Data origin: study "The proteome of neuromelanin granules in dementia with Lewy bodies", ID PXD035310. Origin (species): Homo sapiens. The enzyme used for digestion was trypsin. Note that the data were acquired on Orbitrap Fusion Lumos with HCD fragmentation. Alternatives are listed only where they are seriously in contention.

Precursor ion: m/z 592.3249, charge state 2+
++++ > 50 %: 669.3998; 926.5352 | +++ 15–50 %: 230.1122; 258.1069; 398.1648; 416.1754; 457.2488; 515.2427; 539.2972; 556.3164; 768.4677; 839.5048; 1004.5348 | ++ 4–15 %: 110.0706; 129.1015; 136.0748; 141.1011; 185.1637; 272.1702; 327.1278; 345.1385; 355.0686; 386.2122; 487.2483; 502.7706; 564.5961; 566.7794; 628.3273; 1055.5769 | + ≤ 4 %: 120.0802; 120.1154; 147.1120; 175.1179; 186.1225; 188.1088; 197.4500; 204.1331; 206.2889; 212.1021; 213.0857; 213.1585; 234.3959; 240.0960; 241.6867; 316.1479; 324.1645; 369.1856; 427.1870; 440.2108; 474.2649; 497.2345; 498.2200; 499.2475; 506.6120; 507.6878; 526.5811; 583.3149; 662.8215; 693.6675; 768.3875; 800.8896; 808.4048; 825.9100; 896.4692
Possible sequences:
#1 (+57.02)-AESAVIVANPR (prob. 0.80)
Observed mass: 1182.635 Da
Interpreted peaks: y9 at 926.5352, y6 at 669.3998, a2 at 230.1122, y7 at 768.4677, y5 at 556.3164, b4-H2O at 398.1648, b2 at 258.1069, b5 at 515.2427, b4 at 416.1754, y4 at 457.2488, y8 at 839.5048, b3-H2O at 327.1278, y3 at 386.2122, b3 at 345.1385, y10 at 1055.5769, y2 at 272.1702, b6 at 628.3273, a5 at 487.2483, internal VI-CO at 185.1637, parent-H2O 2+ at 583.3149, y1 at 175.1179, internal VI at 213.1585, b5-H2O at 497.2345, y3-NH3 at 369.1856, b2-H2O at 240.0960, internal NP at 212.1021